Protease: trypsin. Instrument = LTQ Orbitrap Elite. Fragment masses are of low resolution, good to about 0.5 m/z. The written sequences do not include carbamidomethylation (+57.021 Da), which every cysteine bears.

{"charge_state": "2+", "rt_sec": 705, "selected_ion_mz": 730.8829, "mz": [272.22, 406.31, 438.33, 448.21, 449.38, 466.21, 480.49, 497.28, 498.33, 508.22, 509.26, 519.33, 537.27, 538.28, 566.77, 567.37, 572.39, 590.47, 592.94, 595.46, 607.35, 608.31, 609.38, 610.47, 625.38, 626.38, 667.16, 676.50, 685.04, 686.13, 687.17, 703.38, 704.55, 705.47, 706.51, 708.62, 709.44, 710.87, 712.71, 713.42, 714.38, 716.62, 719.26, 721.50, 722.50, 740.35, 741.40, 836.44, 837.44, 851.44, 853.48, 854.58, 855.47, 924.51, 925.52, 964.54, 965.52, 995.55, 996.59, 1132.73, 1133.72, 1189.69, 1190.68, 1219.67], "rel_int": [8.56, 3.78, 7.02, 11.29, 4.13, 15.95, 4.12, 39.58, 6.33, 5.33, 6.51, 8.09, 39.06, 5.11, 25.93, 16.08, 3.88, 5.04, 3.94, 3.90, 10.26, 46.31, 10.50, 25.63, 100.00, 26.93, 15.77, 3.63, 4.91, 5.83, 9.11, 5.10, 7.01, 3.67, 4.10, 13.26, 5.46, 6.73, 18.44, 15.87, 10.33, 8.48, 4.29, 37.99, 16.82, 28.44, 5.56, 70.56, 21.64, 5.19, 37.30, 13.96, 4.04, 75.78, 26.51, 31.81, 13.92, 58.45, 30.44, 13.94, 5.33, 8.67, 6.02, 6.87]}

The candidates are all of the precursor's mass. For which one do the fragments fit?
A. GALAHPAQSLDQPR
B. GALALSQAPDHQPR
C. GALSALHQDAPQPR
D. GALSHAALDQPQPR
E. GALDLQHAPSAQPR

Option D: GALSHAALDQPQPR.

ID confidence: 99%
Interpreted peaks: y2 at 272.22 | y4 at 497.28 | y5 at 625.38 | y6 at 740.35 | y7 at 853.48 | y8 at 924.51 | y9 at 995.55 | y10 at 1132.73 | y10(2+) at 566.77 | y11 at 1219.67 | y11(2+) at 610.47 | y12(2+) at 667.16 | b5 at 466.21 | b6 at 537.27 | b7 at 608.31 | b8 at 721.50 | b9 at 836.44 | b10 at 964.54 | b12 at 1189.69 | y5-H2O at 607.35 | b5-H2O at 448.21 | b6-H2O at 519.33 | b7-H2O at 590.47 | b8-H2O at 703.38 | a5 at 438.33 | a6 at 509.26 | b5-H2O+i at 449.38 | b6+i at 538.28 | b7+i at 609.38 | y5+i at 626.38 | b8+i at 722.50 | y6+i at 741.40 | b9+i at 837.44 | y7+i at 854.58 | y8+i at 925.52 | b10+i at 965.52 | y9+i at 996.59 | y10+i at 1133.72 | b12+i at 1190.68